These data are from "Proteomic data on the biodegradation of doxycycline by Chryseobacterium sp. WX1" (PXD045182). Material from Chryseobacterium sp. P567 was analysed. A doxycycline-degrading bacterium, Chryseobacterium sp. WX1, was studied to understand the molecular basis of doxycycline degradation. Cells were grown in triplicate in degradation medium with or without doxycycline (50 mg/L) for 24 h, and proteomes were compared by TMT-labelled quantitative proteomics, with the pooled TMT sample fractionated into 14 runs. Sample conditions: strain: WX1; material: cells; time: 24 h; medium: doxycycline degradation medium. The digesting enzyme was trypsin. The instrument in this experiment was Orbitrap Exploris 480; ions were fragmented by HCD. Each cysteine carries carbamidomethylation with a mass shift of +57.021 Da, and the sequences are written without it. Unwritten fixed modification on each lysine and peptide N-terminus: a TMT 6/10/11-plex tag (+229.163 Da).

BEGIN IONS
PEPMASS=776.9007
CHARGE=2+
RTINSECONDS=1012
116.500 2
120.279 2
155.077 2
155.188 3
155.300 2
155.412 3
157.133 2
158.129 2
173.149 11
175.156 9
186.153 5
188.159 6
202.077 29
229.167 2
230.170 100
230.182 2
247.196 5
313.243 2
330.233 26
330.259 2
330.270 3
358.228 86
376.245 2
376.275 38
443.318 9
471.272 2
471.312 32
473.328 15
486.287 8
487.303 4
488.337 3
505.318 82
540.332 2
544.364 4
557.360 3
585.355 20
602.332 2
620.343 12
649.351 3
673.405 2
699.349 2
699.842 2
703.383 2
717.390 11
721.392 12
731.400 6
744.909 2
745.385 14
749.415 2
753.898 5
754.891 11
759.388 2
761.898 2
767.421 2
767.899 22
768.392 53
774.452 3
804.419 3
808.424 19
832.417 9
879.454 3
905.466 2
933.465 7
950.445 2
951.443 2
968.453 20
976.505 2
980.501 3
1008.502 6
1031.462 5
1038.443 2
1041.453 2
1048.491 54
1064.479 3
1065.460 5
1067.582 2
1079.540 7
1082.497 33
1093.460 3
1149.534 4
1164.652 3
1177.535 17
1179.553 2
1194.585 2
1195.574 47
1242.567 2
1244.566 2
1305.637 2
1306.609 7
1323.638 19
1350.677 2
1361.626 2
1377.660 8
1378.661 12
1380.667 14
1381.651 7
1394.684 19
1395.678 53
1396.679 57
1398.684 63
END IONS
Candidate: QLNCSTDEK [probable, 90%]
Modified residues: only the fixed ones; Elemental formula: C58[13C]8H111N15[15N]2O23S; Error: -6.4 ppm; Share of listed intensity explained: 61%; Cleavages seen: 8 of 8; Observed mass: 1551.787 Da; Termini: one end was not made by the enzyme
Fragment ions: 230.170 [tag ion], 330.233 [a1], 358.228 [b1], 376.275 [y1], 443.318 [a2], 471.312 [b2], 487.303 [y2-H2O], 505.318 [y2], 557.360 [a3], 585.355 [b3], 602.332 [y3-H2O], 620.343 [y3], 703.383 [y4-H2O], 717.390 [a4], 721.392 [y4], 745.385 [b4], 767.899 [precursor-H2O^2], 768.392 [precursor-NH3^2], 804.419 [a5], 808.424 [y5], 832.417 [b5], 905.466 [a6], 933.465 [b6], 950.445 [y6-H2O], 968.453 [y6], 1031.462 [b7-NH3], 1048.491 [b7], 1064.479 [y7-H2O], 1082.497 [y7], 1149.534 [a8], 1177.535 [b8], 1195.574 [y8]